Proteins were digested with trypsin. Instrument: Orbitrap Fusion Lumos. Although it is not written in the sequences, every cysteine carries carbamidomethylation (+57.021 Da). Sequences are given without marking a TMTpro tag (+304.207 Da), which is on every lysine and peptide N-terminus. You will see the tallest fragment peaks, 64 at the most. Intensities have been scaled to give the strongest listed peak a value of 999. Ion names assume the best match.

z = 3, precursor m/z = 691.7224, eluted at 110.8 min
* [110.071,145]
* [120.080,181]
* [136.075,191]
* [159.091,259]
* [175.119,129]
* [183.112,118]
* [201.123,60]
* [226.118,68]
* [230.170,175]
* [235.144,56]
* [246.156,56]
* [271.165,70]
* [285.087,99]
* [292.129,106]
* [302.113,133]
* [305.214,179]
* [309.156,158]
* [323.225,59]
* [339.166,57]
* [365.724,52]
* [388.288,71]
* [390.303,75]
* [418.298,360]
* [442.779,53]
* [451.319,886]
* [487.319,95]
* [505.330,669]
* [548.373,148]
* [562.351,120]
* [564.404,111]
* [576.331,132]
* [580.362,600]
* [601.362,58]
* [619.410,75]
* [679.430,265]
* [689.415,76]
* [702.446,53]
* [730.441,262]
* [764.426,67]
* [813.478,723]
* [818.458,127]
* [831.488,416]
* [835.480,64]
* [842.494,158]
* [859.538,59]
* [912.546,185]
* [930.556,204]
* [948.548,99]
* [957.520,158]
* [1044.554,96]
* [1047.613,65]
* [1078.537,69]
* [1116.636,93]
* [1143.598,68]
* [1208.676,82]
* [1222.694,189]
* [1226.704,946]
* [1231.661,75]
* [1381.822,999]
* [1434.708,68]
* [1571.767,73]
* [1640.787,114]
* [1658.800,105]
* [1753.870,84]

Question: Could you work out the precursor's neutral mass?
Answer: Take the m/z, subtract 1.00728, multiply what remains by 3, and you get 2072.145 Da.

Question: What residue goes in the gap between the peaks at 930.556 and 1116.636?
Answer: Observed difference: 186.080. Matching residue: tryptophan (W). Residue mass: 186.079.

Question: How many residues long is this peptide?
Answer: It has 12 residues.

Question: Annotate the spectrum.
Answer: 451.319 [y1]; 813.478 [b5-H2O]; 505.330 [b2]; 580.362 [y2]; 831.488 [b5]; 418.298 [b1]; 679.430 [y3]; 730.441 [b4]; 159.091 [W immonium]; 930.556 [b6]; 136.075 [Y immonium]; 912.546 [b6-H2O]; 305.214 [whole tag]; 957.520 [y5]; 842.494 [y4]; 302.113 [internal WD]; 562.351 [y2-H2O]; 183.112 [internal TV-H2O]; 487.319 [b2-H2O]; 1116.636 [b7]; 1231.661 [b8]; 390.303 [a1]; 1143.598 [y6]; 226.118 [internal PQ]; 201.123 [internal TV]; 702.446 [a4]

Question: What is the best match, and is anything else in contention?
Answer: ISPQTVWDYVEK [0.99]

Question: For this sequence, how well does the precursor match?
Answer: We calculate m/z 691.7219, so the error is +0.7 ppm.